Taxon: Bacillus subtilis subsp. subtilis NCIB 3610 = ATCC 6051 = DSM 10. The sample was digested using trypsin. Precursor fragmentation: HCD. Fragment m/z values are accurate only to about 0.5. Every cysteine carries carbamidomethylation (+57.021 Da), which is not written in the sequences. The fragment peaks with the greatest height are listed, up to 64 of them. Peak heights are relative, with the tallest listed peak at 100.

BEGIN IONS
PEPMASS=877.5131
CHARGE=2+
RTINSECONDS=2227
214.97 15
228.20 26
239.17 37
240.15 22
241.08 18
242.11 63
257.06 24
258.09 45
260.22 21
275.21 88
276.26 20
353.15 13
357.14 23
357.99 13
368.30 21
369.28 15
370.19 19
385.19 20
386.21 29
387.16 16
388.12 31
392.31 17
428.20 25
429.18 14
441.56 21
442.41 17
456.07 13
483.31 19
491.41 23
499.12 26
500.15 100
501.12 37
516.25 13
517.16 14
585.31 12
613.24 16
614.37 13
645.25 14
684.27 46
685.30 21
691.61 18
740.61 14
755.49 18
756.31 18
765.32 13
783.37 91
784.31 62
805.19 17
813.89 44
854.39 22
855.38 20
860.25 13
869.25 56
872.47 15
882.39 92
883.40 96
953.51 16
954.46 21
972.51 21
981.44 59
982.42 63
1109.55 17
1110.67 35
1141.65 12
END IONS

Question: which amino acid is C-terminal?
Lysine, symbol K.

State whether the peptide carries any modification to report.
None.

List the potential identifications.
#1 VREDIAVVVQEQLKK, 99%

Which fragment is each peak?
- 275.21: y2
- 388.12: y3
- 516.25: y4
- 645.25: y5
- 872.47: y7
- 1141.65: y10
- 385.19: b3
- 500.15: b4
- 613.24: b5
- 684.27: b6
- 783.37: b7
- 392.31: b7^2
- 882.39: b8
- 981.44: b9
- 1109.55: b10
- 257.06: y2-H2O
- 258.09: y2-NH3
- 370.19: y3-H2O
- 756.31: y6-NH3
- 954.46: y8-NH3
- 765.32: b7-H2O
- 357.14: a3
- 585.31: a5
- 854.39: y7-H2O or a8
- 953.51: y8-H2O or a9
- 869.25: precursor-NH3^2
- 501.12: b4 isotope
- 685.30: b6 isotope

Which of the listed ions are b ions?
b3, b4, b5, b6, b7, b8, b9 and b10.

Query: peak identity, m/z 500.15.
The ion b4 gives the peak at m/z 500.15; it corresponds to the first 4 residues (VRED), charge 1+.